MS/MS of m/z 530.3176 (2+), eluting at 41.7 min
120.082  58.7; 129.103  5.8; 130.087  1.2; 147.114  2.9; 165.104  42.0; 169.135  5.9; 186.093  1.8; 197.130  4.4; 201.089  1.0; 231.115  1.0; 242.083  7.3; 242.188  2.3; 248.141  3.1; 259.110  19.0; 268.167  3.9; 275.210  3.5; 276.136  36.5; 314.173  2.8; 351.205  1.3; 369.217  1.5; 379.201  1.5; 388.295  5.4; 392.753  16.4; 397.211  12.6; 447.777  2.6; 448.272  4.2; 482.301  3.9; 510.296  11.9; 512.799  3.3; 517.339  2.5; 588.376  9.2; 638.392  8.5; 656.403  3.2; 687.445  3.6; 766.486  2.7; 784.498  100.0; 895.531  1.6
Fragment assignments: [(147.114, "y1 +K"), (275.210, "y2 +K"), (388.295, "y3 +L"), (517.339, "y4 +E"), (588.376, "y5 +A"), (687.445, "y6 +V"), (784.498, "y7 +P"), (392.753, "y7^2"), (276.136, "b2 +FQ"), (129.103, "y1-18"), (130.087, "y1-17"), (766.486, "y7-18"), (895.531, "y8-17"), (447.777, "y8-18^2"), (448.272, "y8-17^2"), (259.110, "b2-17"), (248.141, "a2"), (169.135, "int(PV-28)"), (197.130, "int(PV)"), (201.089, "int(AE)"), (242.188, "int(LK)"), (268.167, "int(PVA)"), (314.173, "int(AEL)"), (397.211, "int(PVAE)"), (510.296, "int(PVAEL)"), (638.392, "int(PVAELK)"), (120.082, "immonium F")]
Best candidate: FQPVAELKK, very high, 99%
Modifications: none; Chemical formula: C50H82N12O13; Calculated mass: 1058.6124 Da; Precursor error: +7.7 ppm; Measured neutral mass: 1058.621 Da; Residues whose order the peaks leave open: F1-Q2

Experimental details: Sample species: Homo sapiens. Fragmentation was done with HCD.